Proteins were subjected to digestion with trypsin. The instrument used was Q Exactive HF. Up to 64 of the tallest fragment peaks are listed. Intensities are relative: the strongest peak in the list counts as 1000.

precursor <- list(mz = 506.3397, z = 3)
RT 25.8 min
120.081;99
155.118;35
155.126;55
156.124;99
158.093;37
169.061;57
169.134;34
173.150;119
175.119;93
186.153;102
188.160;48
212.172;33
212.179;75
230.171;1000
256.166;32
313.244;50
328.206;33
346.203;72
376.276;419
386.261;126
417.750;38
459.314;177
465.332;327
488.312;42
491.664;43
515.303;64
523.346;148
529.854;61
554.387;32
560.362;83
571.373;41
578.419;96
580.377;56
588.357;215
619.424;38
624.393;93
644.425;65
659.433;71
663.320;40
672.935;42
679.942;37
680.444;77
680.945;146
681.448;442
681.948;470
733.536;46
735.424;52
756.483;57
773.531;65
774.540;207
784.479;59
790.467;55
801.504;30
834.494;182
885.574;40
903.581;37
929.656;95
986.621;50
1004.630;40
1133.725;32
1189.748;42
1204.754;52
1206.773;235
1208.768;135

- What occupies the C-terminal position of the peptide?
  That is lysine (K).

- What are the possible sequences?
  1. TK[TMT6plex]EPVK[TMT6plex]K[TMT6plex] (confidence 85%)
2. anything else (confidence 15%)

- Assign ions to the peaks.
  y1 at 376.276, y2 at 733.536, y4 at 929.656, y4^2 at 465.332, y5^2 at 529.854, b2 at 459.314, b3 at 588.357, b5 at 784.479, b6^2 at 571.373, a3 at 560.362, a5 at 756.483, internal-PVK[TMT6plex] at 554.387, whole tag at 230.171

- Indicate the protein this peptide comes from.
  Heterogeneous nuclear ribonucleoprotein D0 (Hnrnpd, Q60668), residues 177 to 183.

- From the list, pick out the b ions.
  b2, b3, b5 and b6.

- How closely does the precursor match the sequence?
  From the calculated m/z, 506.3392, an error of +1.0 ppm follows.

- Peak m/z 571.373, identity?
  m/z 571.373 corresponds to b6^2, i.e. the first 6 residues (TKEPVK), charge 2+.